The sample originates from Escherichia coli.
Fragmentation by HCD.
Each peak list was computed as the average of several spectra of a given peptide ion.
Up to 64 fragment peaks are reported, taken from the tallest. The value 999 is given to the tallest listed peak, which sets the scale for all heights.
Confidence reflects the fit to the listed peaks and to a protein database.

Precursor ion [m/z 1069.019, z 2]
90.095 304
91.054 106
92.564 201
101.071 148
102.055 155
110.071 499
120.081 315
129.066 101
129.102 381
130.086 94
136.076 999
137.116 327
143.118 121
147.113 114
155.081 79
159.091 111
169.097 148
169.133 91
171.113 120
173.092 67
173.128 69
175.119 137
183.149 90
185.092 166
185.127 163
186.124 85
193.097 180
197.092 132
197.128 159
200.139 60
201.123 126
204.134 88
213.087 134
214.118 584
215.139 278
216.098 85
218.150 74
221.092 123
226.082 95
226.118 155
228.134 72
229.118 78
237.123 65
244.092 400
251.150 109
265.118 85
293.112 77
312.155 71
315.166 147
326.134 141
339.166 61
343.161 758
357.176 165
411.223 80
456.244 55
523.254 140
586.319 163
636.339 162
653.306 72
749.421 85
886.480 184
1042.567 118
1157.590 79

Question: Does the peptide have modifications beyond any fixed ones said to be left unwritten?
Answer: No, none.

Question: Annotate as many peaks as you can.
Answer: 147.113 is y1 +K, 218.150 is y2 +A, 523.254 is y5 +CTT, 636.339 is y6 +I, 749.421 is y7 +L, 886.480 is y8 +H, 1042.567 is y10 +GV, 1157.590 is y11 +D, 214.118 is b2 +VN, 343.161 is b3 +E, 456.244 is b4 +I, 129.102 is y1-H2O, 130.086 is y1-NH3, 200.139 is y2-H2O, 201.123 is y2-NH3, 197.092 is b2-NH3, 326.134 is b3-NH3, 186.124 is a2, 315.166 is a3, 155.081 is int TA-H2O, 173.092 is int TA, 216.098 is int NE-CO, 226.082 is int NE-H2O, 237.123 is int TY-CO, 244.092 is int NE, 251.150 is int HL, 265.118 is int TY, 339.166 is int NEI-H2O, 357.176 is int NEI, 102.055 is immonium E, 110.071 is immonium H, 136.076 is immonium Y

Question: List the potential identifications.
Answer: VNEIETYMDGVHLICTTAK 0.99

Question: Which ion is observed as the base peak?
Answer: Peak at m/z 136.076, assigned immonium Y: the immonium ion of tyrosine.